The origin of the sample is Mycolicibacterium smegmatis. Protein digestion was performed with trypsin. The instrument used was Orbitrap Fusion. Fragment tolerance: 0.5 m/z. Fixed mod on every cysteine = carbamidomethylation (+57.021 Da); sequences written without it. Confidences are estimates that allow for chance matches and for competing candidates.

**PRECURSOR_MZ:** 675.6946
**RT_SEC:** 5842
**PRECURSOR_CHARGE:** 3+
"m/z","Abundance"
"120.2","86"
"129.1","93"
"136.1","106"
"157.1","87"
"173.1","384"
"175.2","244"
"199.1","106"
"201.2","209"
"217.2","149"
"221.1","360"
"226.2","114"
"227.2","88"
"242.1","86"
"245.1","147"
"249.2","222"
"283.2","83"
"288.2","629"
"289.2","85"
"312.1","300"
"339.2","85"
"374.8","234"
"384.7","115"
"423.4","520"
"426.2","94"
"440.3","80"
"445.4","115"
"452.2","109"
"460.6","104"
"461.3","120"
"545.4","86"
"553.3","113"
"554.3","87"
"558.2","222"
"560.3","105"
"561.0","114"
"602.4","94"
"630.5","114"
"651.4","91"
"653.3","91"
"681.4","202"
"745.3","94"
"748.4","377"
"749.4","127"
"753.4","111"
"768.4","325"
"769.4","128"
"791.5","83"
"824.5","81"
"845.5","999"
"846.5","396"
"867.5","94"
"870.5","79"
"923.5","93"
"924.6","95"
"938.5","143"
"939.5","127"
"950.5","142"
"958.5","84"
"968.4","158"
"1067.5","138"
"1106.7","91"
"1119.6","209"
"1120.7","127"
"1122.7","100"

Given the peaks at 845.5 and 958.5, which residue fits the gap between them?
The spacing of 113.0 matches leucine or isoleucine (L/I), whose residue mass is 113.1.

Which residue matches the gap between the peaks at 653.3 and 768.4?
Taking the difference yields 115.1, in agreement with aspartate (D), residue mass 115.0.

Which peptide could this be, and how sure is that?
YFDKVDVTVIPPFTDLR
P(correct): 99%

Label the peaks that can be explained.
y7 845.5 | y2 288.2 | y7^2 423.4 | y7 13C 846.5 | y6 748.4 | b6 768.4 | y1 175.2 | y6^2 374.8 | b8 968.4 | b8-H2O 950.5 | b9 1067.5 | b6 13C 769.4 | y6 13C 749.4 | b6^2 384.7 | b11-H2O^2 630.5 | imm(Y) 136.1 | b7 867.5 | b3 426.2 | y5 651.4 | b5 653.3 | y1-H2O 157.1 | imm(F) 120.2 | y8 958.5 | a2 283.2

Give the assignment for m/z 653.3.
The signal at m/z 653.3 corresponds to b5, namely the first 5 residues (YFDKV), charge 1+.

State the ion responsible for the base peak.
m/z 845.5, ion y7, the last 7 residues (PPFTDLR), charge 1+.

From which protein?
Triosephosphate isomerase (tpiA, A0QWW4), residues 35 to 51.

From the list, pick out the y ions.
y1, y2, y5, y6, y7 and y8.